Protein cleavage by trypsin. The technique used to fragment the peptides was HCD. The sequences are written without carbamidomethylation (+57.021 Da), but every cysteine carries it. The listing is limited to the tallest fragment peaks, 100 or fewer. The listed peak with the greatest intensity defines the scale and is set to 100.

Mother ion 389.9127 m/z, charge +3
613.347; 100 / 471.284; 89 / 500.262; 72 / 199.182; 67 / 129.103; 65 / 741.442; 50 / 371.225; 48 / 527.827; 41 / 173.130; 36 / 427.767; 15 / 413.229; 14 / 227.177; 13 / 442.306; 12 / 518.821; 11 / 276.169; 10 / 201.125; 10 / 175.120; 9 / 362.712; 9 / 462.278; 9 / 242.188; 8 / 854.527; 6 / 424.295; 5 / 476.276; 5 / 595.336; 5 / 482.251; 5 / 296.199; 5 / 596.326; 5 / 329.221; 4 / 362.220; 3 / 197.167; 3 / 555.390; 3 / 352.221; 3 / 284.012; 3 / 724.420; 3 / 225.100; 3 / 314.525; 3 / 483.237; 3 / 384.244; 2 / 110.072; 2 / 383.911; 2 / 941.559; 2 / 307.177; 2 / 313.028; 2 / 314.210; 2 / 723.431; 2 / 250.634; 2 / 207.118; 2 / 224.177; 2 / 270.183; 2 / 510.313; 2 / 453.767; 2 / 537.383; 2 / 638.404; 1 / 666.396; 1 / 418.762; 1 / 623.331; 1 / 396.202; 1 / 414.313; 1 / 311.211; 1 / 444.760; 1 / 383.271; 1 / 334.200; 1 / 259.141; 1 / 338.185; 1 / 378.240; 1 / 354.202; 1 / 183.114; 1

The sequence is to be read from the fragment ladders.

The neutral mass is 1166.716 Da for the 3+ precursor at m/z 389.9127.

Start at 19.018 (water plus a proton) and follow the y series from the C-terminus:
y1 175.120: +156.102 = R
y2 276.169: +101.049 = T
y3 413.229: +137.060 = H
y4 500.262: +87.033 = S
y5 613.347: +113.085 = L/I
y6 741.442: +128.095 = K
y7 854.527: +113.085 = L/I
y8 941.559: +87.032 = S
Mass difference, last y ion to MH+: 226.16 = a mass that would fit L/I + L/I

We read the b series from the N-terminus, starting from a proton (1.007):
b2 227.177: +226.170 = a mass that would fit L/I + L/I
b3 314.210: +87.033 = S
b5 555.390: +241.180 = a gap consistent with K + L/I

Together the steps give [226.170]SLKLSHTR, with each open stretch written as its mass. Any L could be I.

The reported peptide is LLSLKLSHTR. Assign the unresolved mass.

- LL: calculated 226.168, observed 226.170
The peptide's calculated mass is 1166.714 Da.

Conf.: 99%
Interpreted peaks:
110.072 → Imm-H
173.130 → int. LS-CO
175.120 → y(1)
183.114 → int. LS-H2O
199.182 → a(2)
201.125 → int. LS
207.118 → y(3)^2
225.100 → int. SH
227.177 → b(2)
242.188 → int. LK
250.634 → y(4)^2
259.141 → y(2)-NH3
276.169 → y(2)
296.199 → b(3)-H2O
307.177 → y(5)^2
311.211 → int. SLK-H2O
314.210 → b(3)
314.525 → y(8)^3
329.221 → int. SLK
338.185 → int. LSH
352.221 → y(9)^3
362.220 → y(6)-H2O^2
362.712 → y(6)-NH3^2
371.225 → y(6)^2
383.911 → parent-H2O^3
384.244 → parent-NH3^3
396.202 → y(3)-NH3
413.229 → y(3)
418.762 → y(7)-H2O^2
427.767 → y(7)^2
442.306 → int. LSLK
462.278 → y(8)-H2O^2
471.284 → y(8)^2
482.251 → y(4)-H2O
483.237 → y(4)-NH3
500.262 → y(4)
518.821 → y(9)-H2O^2
527.827 → y(9)^2
537.383 → b(5)-H2O
555.390 → b(5)
595.336 → y(5)-H2O
596.326 → y(5)-NH3
613.347 → y(5)
723.431 → y(6)-H2O
724.420 → y(6)-NH3
741.442 → y(6)
854.527 → y(7)
941.559 → y(8)